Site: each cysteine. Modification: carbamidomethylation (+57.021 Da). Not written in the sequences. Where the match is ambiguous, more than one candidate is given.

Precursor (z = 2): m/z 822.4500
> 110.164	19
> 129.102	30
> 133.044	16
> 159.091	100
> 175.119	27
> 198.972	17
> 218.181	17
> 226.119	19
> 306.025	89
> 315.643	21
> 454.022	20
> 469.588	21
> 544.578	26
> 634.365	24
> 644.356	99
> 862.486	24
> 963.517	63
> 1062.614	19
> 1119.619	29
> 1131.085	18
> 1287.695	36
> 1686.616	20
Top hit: LGWPAGVTLDMISKR
Reliability: 99%
Modified residues: none | Chemical formula: C74H122N20O20S | Explained intensity: 58% | Backbone bonds with an ion: 7 of 14 | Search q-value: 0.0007 | Stretches of unproven order: L1-W3, P4-A5, L9-D10, M11-K14
Peak labels:
175.119 → y1+
634.365 → y5+
862.486 → y7+
963.517 → y8+
1062.614 → y9+
1119.619 → y10+
1287.695 → y12+
644.356 → y12++
226.119 → internal PAG
159.091 → immonium W

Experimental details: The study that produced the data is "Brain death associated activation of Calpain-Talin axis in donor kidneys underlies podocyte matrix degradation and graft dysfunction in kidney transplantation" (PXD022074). The sample analysed here came from Homo sapiens. Sample details: run type: fraction series; material: kidney cortex biopsy, pooled; fraction: gel slice 01. The protein sample was treated with trypsin for digestion. For these measurements the instrument was Q Exactive HF.